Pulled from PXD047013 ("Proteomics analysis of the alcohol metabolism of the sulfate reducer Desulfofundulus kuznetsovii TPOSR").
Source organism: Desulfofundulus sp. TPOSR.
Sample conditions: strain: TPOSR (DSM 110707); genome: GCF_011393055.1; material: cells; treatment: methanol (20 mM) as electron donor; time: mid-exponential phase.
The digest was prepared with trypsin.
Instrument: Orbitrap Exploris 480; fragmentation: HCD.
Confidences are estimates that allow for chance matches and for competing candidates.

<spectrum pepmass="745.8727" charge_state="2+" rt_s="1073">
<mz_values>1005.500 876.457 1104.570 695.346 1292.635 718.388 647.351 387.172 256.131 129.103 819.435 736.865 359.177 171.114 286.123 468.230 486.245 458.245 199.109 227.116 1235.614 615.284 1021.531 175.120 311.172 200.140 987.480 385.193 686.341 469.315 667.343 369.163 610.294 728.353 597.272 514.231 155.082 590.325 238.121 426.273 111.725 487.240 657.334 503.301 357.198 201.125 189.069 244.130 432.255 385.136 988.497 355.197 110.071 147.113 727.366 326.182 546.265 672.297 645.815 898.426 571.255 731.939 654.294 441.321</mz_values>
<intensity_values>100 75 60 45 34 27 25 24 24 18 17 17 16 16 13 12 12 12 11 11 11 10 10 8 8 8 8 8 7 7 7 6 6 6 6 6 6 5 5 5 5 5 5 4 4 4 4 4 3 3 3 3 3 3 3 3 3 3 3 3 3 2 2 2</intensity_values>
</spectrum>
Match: TPGMVEGTAGSAGSLR
Conf.: secure, 99%
Calculated mass: 1489.7195 Da
Precursor error: +7.6 ppm
Ion assignments: 1005.500 = y11, 876.457 = y10, 1104.570 = y12, 695.346 = y15(2+), 1292.635 = y14, 718.388 = y8, 647.351 = y7, 387.172 = b4, 256.131 = b3, 819.435 = y9, 736.865 = parent-18(2+), 359.177 = a4, 171.114 = a2, 286.123 = internal-PGM, 468.230 = b5-18, 486.245 = b5, 458.245 = a5, 199.109 = b2, 1235.614 = y13, 615.284 = b6, 175.120 = y1, 385.193 = internal-PGMV, 686.341 = y15-18(2+), 369.163 = b4-18, 597.272 = b6-18, 155.082 = internal-PG, 590.325 = y6, 238.121 = b3-18, 503.301 = y5, 201.125 = internal-SL, 189.069 = internal-GM, 432.255 = y4, 571.255 = internal-PGMVEG, 654.294 = b7-18